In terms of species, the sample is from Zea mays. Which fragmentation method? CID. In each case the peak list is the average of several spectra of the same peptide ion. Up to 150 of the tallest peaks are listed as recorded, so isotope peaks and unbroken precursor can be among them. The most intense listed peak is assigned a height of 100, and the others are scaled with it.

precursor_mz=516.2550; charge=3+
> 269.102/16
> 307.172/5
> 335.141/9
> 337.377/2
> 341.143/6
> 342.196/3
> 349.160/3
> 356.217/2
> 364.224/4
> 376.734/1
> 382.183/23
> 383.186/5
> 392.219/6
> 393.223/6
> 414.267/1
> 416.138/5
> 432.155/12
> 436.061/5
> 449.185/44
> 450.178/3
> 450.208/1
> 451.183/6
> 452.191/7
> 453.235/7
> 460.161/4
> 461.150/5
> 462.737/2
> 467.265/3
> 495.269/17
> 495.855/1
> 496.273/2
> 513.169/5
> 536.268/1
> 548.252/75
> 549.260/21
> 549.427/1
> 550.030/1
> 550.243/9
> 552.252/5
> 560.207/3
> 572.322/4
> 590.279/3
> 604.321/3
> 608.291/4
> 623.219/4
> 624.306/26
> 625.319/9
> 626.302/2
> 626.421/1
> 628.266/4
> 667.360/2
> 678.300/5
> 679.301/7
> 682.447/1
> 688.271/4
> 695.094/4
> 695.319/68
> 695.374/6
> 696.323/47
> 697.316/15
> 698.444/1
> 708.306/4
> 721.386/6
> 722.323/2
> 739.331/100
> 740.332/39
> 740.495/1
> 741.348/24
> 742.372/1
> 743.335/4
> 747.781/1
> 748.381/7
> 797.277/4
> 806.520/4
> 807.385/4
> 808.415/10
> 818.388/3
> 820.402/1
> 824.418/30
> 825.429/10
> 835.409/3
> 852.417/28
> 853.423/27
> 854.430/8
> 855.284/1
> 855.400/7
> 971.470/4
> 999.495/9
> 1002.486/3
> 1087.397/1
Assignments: 269.10 is b2+, 335.14 is y2+, 356.22 is IIE internal, 364.22 is HII internal, 382.18 is b3+, 383.19 is b3+ 13C, 432.16 is y3-NH3+, 449.19 is y3+, 467.27 is a4+, 495.27 is b4+, 496.27 is b4+ 13C, 548.25 is y4+, 549.26 is y4+ 13C, 624.31 is b5+, 625.32 is b5+ 13C, 678.30 is y5-NH3+, 695.32 is y5+, 696.32 is y5+ 13C, 697.32 is y5+ 13C2, 739.33 is b6+, 740.33 is b6+ 13C, 741.35 is b6+ 13C2, 824.42 is a7+, 825.43 is a7+ 13C, 852.42 is b7+, 853.42 is b7+ 13C, 854.43 is b7+ 13C2, 999.50 is b8+
Match: MHIIEDIFVNC[Carbamidomethyl]R [very high]
Mods: carbamidomethylation on C11
Molecular formula: C67H107N19O19S2
Monoisotopic mass: 1545.7432 Da
Residues the ladder does not order: M1-H2, C11-R12